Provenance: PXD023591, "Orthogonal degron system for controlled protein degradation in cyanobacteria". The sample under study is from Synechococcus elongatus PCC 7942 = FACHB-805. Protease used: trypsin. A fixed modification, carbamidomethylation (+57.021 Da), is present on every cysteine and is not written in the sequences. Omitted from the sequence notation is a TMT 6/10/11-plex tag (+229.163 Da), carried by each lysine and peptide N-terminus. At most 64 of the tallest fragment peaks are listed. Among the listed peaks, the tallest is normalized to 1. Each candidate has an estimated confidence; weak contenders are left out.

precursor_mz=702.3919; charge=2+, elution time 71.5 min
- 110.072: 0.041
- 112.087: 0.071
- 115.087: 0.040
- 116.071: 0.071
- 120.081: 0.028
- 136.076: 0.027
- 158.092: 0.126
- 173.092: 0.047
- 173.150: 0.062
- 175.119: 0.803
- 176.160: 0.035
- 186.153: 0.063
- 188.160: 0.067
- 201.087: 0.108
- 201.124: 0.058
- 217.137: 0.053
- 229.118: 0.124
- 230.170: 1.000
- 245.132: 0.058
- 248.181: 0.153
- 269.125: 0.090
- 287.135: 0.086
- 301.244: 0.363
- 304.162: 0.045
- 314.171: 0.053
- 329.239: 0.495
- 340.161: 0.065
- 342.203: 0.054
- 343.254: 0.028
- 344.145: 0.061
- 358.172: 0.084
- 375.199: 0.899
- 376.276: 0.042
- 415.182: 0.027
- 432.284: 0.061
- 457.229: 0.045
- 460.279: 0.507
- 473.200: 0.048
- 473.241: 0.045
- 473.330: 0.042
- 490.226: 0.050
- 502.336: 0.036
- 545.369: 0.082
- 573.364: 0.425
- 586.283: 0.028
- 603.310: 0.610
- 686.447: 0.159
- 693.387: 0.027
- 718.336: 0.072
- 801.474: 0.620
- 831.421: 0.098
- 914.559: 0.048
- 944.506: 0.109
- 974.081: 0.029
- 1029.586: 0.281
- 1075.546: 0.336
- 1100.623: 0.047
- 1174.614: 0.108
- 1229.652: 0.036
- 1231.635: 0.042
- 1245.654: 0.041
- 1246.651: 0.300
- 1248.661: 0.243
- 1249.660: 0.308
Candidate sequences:
* VMIIDLDAER (99%)
Mods: only the fixed ones
Calculated monoisotopic mass: 1402.7693 Da
Precursor mass error: -0.0 ppm
Intensity explained: 80%
Bonds covered: 9 of 9
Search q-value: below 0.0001
Protein: Small ribosomal subunit protein bS1 (rpsA, P46228)
Protein positions: 248-257
Species: Synechococcus sp.
Ion assignments: immonium R-NH3 at 112.087, y1-NH3+ at 158.092, int. AE-CO at 173.092, y1+ at 175.119, int. AE at 201.087, int. ID-CO at 201.124, int. MI-CO at 217.137, int. ID at 229.118, intact tag at 230.170, int. MI at 245.132, y2-NH3+ at 287.135, a1+ at 301.244, y2+ at 304.162, b1+ at 329.239, int. IID at 342.203, int. DLD at 344.145, y3-NH3+ at 358.172, y3+ at 375.199, int. DLDA at 415.182, a2+ at 432.284, int. IDLD at 457.229, b2+ at 460.279, y4-NH3+ at 473.200, int. MIID at 473.241, y4+ at 490.226, a3+ at 545.369, b3+ at 573.364, y5-NH3+ at 586.283, y5+ at 603.310, b4+ at 686.447, p-H2O++ at 693.387, y6+ at 718.336, b5+ at 801.474, y7+ at 831.421, b6+ at 914.559, y8+ at 944.506, b7+ at 1029.586, y9+ at 1075.546, b8+ at 1100.623